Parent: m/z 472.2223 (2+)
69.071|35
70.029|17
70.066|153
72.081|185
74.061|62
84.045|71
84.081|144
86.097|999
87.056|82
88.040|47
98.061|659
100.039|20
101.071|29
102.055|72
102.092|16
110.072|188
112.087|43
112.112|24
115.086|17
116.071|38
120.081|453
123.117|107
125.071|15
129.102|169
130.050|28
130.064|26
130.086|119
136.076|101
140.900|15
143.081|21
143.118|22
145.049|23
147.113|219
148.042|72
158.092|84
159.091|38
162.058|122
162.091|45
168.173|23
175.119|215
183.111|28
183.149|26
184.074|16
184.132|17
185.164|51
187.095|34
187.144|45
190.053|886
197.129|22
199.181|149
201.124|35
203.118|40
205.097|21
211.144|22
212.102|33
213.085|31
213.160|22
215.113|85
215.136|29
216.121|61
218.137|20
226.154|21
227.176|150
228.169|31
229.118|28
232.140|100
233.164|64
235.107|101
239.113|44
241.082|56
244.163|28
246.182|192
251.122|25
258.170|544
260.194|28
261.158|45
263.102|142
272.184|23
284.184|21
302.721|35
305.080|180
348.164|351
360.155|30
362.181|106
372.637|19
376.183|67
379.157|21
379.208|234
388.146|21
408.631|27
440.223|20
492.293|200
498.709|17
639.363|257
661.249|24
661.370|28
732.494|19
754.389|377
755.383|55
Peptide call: (+42.01)-M(+15.99)DFLFGR, secure
PTMs: acetylation on the N-terminus and oxidation on M1 | Precursor error: +3.3 ppm | Backbone bonds with an ion: 6 of 6 | Protein's organism: Caenorhabditis elegans | Neutral mass: 942.430 Da | Order not shown by the fragments: none
Annotation: {"86.097": "immonium L/I", "88.040": "immonium D", "112.087": "immonium R-NH3", "120.081": "immonium F", "158.092": "y1-NH3+", "162.058": "a1+", "175.119": "y1+", "190.053": "b1+", "205.097": "internal-FG", "215.113": "y2-NH3+", "232.140": "y2+", "233.164": "internal-FL-CO", "235.107": "internal-DF-CO", "241.082": "b2-CH4SO+", "261.158": "internal-FL", "263.102": "internal-DF", "305.080": "b2+", "362.181": "y3-NH3+", "379.208": "y3+", "440.223": "prec-CH4SO++", "492.293": "y4+", "639.363": "y5+", "754.389": "y6+"}

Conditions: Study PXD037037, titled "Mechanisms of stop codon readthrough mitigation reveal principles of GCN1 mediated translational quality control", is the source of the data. The study covers Caenorhabditis elegans and Homo sapiens. Enzyme: trypsin. MS/MS on Q Exactive HF, fragmentation by HCD.